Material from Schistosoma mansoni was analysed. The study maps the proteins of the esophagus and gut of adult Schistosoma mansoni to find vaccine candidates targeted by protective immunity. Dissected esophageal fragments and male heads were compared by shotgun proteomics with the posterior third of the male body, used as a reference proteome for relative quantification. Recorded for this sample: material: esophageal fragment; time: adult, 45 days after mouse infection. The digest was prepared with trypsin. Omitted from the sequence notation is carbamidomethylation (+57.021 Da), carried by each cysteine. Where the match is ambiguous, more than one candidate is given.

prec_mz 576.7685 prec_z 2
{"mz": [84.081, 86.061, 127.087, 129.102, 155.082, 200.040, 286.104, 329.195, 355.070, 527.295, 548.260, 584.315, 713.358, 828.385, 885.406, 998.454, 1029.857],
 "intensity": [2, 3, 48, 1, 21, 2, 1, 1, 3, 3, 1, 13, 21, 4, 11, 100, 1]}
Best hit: GPP[+15.9949]GDEGPTGPR
ID confidence: 90%
Could also be: nothing close
Monoisotopic mass: 1151.5207 Da
Cleavages seen: 8 of 11
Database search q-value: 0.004
Source protein: Putative collagen alpha-1(V) chain (A0A5K4FDX2)
Residues: 838-849
Precursor neutral mass: 1151.522 Da
Order taken from the database: P8-T9, G10-R12
Annotation:
y3+	329.195
y5+	527.295
y6+	584.315
y7+	713.358
y8+	828.385
y9+	885.406
y10+	998.454
y11++	548.260
b2+	155.082
a2+	127.087
internal P[+15.9949]GD	286.104